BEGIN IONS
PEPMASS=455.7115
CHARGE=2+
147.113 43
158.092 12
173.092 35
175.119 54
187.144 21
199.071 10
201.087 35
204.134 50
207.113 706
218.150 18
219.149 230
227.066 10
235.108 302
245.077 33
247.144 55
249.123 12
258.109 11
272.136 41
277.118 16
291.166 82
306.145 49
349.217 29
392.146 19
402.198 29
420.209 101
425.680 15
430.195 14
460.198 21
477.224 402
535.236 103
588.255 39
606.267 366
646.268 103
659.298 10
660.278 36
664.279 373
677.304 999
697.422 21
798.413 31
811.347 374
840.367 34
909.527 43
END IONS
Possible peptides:
- VFEDESGK [0.99]
Precursor error: +0.5 ppm; Bonds covered: 7 of 7; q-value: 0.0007; Protein's organism: Mus musculus; Precursor neutral mass: 909.408 Da; Stretches of unproven order: none
Fragment matches:
- 147.113: y(1)
- 204.134: y(2)
- 219.149: a(2)
- 247.144: b(2)
- 291.166: y(3)
- 392.146: internal FED
- 402.198: y(4)-H2O
- 420.209: y(4)
- 535.236: y(5)
- 646.268: y(6)-H2O
- 664.279: y(6)
- 811.347: y(7)

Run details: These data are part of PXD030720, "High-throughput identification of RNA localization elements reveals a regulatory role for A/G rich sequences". The sample material stems from Mus musculus. Recorded for this sample: material: RNA pull-down eluate from differentiated neuronal cell lysate; extract: desthiobiotinylated RNA affinity purification. The protease used was trypsin. Analysis was carried out on Q Exactive HF. Note that fragments of known charge are reported as if singly charged.